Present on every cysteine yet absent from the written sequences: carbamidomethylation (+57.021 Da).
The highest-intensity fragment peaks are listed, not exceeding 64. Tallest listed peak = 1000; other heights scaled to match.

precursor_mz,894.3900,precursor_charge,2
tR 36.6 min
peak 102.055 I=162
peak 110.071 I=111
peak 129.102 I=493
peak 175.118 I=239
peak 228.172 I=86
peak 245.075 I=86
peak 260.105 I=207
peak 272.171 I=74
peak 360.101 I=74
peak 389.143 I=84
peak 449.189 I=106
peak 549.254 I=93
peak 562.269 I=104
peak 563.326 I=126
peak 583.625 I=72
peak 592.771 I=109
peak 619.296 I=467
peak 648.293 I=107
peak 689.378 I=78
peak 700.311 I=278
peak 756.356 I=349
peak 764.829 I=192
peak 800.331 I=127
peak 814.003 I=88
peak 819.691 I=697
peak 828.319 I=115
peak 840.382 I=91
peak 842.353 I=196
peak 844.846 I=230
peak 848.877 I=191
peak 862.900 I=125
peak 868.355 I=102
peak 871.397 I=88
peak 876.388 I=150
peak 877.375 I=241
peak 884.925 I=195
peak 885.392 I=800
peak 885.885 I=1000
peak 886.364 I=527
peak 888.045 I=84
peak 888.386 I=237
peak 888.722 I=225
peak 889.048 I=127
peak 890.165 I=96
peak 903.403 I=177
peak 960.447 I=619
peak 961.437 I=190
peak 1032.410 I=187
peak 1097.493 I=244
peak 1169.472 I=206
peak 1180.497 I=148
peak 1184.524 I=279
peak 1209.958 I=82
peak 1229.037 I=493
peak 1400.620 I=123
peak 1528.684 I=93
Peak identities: 175.118 (y1 +R) | 449.189 (y3 +CN) | 562.269 (y4 +L) | 619.296 (y5 +G) | 756.356 (y6 +H) | 903.403 (y7 +F) | 960.447 (y8 +G) | 1097.493 (y9 +H) | 549.254 (y9^2+) | 1184.524 (y10 +S) | 592.771 (y10^2+) | 700.311 (y12^2+ +SQ) | 1528.684 (y13 +E) | 764.829 (y13^2+) | 844.846 (y14^2+ +C) | 260.105 (b2 +VC) | 389.143 (b3 +E) | 828.319 (b7) | 1032.410 (b9 +GF) | 1169.472 (b10 +H) | 648.293 (y11-NH3^2+) | 800.331 (a7) | 885.392 (precursor-H2O^2+) | 885.885 (precursor-NH3^2+) | 102.055 (imm(E)) | 110.071 (imm(H))
Leading candidate: VCESQSHGFHGLCNR - 0.99
Modified residues: only the fixed ones; Elemental formula: C72H110N26O24S2; Precursor error: +1.5 ppm; Explained intensity: 54%; Residues whose order the peaks leave open: S4-Q5, C13-N14

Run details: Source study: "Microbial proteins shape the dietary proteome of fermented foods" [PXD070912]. Sample details: material: tempeh; extract: SDS lysate, S-Trap tryptic peptides. The protease here was trypsin. Mass spectrometer: Orbitrap Exploris 480. Fragmentation method: HCD.